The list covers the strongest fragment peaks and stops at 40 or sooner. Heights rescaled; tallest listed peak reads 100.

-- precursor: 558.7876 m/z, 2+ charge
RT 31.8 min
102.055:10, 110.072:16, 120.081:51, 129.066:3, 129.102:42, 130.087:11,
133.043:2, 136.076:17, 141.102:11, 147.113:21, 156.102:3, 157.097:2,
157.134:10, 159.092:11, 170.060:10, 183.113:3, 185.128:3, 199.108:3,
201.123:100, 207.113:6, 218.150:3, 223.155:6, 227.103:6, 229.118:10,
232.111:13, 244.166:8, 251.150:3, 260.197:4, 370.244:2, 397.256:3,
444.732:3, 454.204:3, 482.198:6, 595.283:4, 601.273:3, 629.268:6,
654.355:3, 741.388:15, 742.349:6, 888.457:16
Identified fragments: imm(E) (102.055), imm(H) (110.072), imm(F) (120.081), y1-H2O (129.102), y1-NH3 (130.087), y1 (147.113), a2 (201.123), int. HL-CO (223.155), b2 (229.118), int. HL (251.150), y2 (260.197), y3 (397.256), y7++ (444.732), int. SEQH (482.198), y5 (654.355), y6 (741.388), y7 (888.457)
Leading candidate: DIFSEQHLK - 99%
Precursor error: -0.4 ppm; Backbone bonds with an ion: 6 of 8; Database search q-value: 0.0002; From protein: 52 kDa repressor of the inhibitor of the protein kinase (Thap12, Q9CUX1); Position in protein: 589-597

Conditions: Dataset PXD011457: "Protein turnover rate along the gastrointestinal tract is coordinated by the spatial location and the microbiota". Biological source: Mus musculus. Conditions of this sample: fraction: SAX fraction pH 3. enzyme=trypsin. Fragment ions were generated by HCD.